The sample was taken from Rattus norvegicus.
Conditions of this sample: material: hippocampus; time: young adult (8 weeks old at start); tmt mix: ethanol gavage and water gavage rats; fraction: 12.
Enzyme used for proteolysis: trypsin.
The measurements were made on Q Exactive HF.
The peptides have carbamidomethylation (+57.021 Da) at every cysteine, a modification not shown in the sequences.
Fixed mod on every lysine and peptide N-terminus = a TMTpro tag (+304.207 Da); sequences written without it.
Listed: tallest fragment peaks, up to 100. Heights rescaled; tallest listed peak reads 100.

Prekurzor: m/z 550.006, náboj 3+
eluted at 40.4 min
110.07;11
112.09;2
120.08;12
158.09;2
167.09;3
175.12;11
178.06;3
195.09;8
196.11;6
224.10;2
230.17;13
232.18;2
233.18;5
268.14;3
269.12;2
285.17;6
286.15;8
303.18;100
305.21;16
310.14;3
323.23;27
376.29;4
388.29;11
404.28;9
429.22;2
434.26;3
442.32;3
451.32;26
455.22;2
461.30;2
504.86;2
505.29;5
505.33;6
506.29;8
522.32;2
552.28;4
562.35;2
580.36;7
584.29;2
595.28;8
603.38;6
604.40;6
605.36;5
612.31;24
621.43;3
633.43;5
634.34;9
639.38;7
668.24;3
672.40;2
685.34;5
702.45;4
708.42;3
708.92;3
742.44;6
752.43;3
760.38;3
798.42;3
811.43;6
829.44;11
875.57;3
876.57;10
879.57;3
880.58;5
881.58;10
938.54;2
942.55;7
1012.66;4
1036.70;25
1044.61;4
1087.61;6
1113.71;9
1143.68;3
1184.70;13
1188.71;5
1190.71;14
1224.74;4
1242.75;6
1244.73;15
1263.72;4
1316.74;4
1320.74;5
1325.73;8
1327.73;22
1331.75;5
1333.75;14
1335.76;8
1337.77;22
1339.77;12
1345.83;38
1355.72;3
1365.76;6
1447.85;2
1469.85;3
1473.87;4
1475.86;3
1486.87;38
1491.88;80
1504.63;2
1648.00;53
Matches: {"VTVKPPDQR": 0.99}
Modifications: only the fixed ones
Bonds covered: 6 of 8
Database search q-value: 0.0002
From protein: Pleckstrin homology domain containing A7 (Plekha7, A0A8I6A1V7)
Taxon: Rattus norvegicus
Fragment annotation:
y_2: 303.18
precursor: 1648.00
b_7: 1345.83
b_4: 1036.70
y_5: 612.31
intact tag: 305.21
y_8: 1244.73
y_1: 175.12
b_1: 404.28
y_2-NH3: 286.15
y_5-NH3: 595.28
b_3: 604.40
internal KPPD: 742.44
b_2: 505.33
y_2-H2O: 285.17
internal TVK: 633.43
a_1: 376.29
y_6: 1044.61
y_7: 1143.68
internal PPD: 310.14
Imm-R-NH3: 112.09
y_1-NH3: 158.09